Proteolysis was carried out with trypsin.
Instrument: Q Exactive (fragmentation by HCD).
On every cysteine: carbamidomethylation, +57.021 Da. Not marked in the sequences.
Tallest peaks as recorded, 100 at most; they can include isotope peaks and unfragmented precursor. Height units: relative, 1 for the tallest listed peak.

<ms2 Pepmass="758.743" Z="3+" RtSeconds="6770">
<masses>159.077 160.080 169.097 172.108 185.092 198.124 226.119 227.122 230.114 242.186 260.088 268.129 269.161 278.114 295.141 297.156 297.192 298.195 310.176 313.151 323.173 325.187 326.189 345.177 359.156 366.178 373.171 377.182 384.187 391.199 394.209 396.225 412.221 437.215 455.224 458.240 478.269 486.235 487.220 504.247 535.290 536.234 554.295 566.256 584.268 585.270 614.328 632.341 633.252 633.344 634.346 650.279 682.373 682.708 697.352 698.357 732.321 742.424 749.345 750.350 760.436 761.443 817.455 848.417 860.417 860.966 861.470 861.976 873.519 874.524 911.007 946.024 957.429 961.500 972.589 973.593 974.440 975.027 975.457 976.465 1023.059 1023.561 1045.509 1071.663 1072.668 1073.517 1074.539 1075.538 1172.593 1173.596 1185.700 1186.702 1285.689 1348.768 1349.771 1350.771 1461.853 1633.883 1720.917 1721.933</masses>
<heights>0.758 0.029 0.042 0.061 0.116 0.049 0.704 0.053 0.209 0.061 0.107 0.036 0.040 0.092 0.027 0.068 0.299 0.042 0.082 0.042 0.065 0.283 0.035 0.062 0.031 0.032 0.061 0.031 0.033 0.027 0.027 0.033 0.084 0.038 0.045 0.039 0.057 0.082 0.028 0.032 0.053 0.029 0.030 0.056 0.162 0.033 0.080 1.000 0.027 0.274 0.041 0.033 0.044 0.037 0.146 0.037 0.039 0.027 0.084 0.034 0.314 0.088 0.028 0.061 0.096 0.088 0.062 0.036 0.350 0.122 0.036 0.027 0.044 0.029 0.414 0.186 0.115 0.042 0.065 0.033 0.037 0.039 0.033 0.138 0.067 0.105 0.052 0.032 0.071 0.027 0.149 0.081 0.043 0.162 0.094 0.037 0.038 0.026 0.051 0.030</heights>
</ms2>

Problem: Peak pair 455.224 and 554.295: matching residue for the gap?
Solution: Gap 99.071: valine (V), residue mass 99.068.

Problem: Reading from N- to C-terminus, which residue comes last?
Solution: Lysine (K)

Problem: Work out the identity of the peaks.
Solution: y2+ at 310.18 | y4+ at 478.27 | y5+ at 535.29 | y6+ at 632.34 | y7+ at 760.44 | y8+ at 873.52 | y9+ at 972.59 | y10+ at 1071.66 | y11+ at 1185.70 | y12+ at 1348.77 | y13+ at 1461.85 | y15+ at 1633.88 | y15++ at 817.46 | y16+ at 1720.92 | y16++ at 860.97 | y18++ at 946.02 | y20++ at 1023.06 | y20+++ at 682.37 | b2+ at 159.08 | b3+ at 230.11 | b5+ at 384.19 | b6+ at 455.22 | b7+ at 554.30 | b5-H2O+ at 366.18 | b6-H2O+ at 437.22 | int. AP at 169.10 | int. APG at 226.12 | int. LK at 242.19 | int. SGD at 260.09 | int. YN at 278.11 | int. AAPG at 297.16 | int. PGPA at 323.17 | int. PGAV at 325.19 | int. VSGD at 359.16 | int. SGDI at 373.17 | int. YNV at 377.18 | int. IYN at 391.20 | int. PGAVS at 412.22 | int. PGPAY at 486.24 | b2+ M+1 at 160.08 | int. APG M+1 at 227.12 | int. PGAV M+1 at 326.19 | y6+ M+1 at 633.34 | y6+ M+2 at 634.35 | y20+++ M+1 at 682.71 | y7+ M+1 at 761.44 | y16++ M+1 at 861.47 | y16++ M+2 at 861.98 | y8+ M+1 at 874.52 | y9+ M+1 at 973.59 | y20++ M+1 at 1023.56 | y10+ M+1 at 1072.67 | y11+ M+1 at 1186.70 | y12+ M+1 at 1349.77 | y12+ M+2 at 1350.77 | y16+ M+1 at 1721.93

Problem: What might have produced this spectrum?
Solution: SAAPGAVSGDIYNVVLKPGPAYK (confidence 99%)